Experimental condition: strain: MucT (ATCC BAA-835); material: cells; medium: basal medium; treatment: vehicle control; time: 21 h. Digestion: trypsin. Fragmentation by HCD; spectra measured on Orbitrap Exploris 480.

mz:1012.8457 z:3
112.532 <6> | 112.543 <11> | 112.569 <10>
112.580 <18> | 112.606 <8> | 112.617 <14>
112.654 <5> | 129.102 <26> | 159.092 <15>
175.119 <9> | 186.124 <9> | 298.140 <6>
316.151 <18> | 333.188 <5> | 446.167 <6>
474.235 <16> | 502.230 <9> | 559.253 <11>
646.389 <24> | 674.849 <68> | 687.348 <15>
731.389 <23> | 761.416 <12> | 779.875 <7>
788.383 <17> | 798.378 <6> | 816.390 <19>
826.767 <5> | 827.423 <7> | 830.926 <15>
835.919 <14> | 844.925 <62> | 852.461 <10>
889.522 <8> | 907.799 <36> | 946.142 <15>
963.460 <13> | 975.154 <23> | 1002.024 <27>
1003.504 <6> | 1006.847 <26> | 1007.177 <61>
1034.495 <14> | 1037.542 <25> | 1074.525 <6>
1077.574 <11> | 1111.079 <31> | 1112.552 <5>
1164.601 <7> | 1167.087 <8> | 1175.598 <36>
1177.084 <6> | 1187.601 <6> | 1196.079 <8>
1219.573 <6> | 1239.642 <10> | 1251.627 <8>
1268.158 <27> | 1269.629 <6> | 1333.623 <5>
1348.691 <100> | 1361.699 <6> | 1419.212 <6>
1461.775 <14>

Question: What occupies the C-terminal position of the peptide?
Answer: It is arginine (R).

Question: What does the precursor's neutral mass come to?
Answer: A neutral mass of 3035.515 Da follows from (m/z − 1.00728) × 3.

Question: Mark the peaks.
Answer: 159.09 [immonium W] | 175.12 [y1] | 186.12 [GK internal] | 298.14 [b3-H2O] | 316.15 [b3] | 333.19 [y3] | 446.17 [SDWG internal] | 474.24 [a4] | 502.23 [b4] | 559.25 [b5] | 646.39 [y6] | 674.85 [y13++] | 687.35 [b6] | 731.39 [y14++] | 761.42 [y7] | 779.88 [b15-NH3++] | 788.38 [b15++] | 798.38 [b7-H2O] | 816.39 [b7] | 835.92 [b16-H2O++] | 844.93 [b16++] | 852.46 [y17++] | 907.80 [y26+++] | 946.14 [y27+++] | 963.46 [b8] | 975.15 [y28+++] | 1002.02 [y20++] | 1006.85 [precursor-H2O+++] | 1007.18 [precursor-NH3+++] | 1034.50 [b9] | 1037.54 [y21++] | 1077.57 [y10] | 1111.08 [y22++] | 1164.60 [y11] | 1167.09 [y23-NH3++] | 1175.60 [y23++] | 1196.08 [b23++] | 1219.57 [b11] | 1239.64 [y24++] | 1251.63 [y12] | 1268.16 [y25++] | 1333.62 [b12] | 1348.69 [y13] | 1461.78 [y14]

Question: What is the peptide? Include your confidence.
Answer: ISDWGKEFAGQNGGKLPSSGMKDSLLSAR 0.99